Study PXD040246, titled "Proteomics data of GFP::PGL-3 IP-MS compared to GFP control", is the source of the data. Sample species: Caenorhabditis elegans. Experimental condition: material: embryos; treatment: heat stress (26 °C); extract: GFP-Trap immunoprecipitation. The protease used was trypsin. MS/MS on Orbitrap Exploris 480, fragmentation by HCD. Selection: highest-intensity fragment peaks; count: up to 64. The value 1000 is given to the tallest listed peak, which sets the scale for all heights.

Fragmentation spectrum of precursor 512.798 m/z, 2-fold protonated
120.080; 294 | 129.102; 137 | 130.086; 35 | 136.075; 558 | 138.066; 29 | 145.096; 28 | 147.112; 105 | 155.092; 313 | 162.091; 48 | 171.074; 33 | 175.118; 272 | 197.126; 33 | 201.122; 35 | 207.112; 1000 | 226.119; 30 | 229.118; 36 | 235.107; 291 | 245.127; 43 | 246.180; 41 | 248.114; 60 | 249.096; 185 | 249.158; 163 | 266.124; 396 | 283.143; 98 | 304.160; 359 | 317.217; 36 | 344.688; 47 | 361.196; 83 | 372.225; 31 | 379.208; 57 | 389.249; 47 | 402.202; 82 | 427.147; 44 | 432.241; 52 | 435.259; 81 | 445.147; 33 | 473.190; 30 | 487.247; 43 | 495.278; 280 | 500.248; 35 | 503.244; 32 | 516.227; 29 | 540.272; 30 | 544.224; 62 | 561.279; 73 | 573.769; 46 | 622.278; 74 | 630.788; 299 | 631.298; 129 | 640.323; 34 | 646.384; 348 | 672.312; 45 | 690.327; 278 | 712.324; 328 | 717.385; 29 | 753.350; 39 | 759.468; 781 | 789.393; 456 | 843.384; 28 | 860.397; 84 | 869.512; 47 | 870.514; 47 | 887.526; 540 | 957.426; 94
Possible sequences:
1. HQIGSITLR [very high, 99%]
Modified residues: none
Chemical formula: C44H77N15O13
Backbone bonds with an ion: 5 of 8
Protein match: Uncharacterized ATP-dependent helicase C05C10.2 (C05C10.2, Q09449)
Residues: 716-724
Observed mass: 1023.581 Da
Identified fragments: 175.12: y1, 248.11: b2-H2O, 249.10: b2-NH3, 266.12: b2, 361.20: b3-H2O, 372.23: y3-NH3, 379.21: b3, 389.25: y3, 435.26: y8-H2O++, 646.38: y6, 759.47: y7, 869.51: y8-H2O, 870.51: y8-H2O iso1, 887.53: y8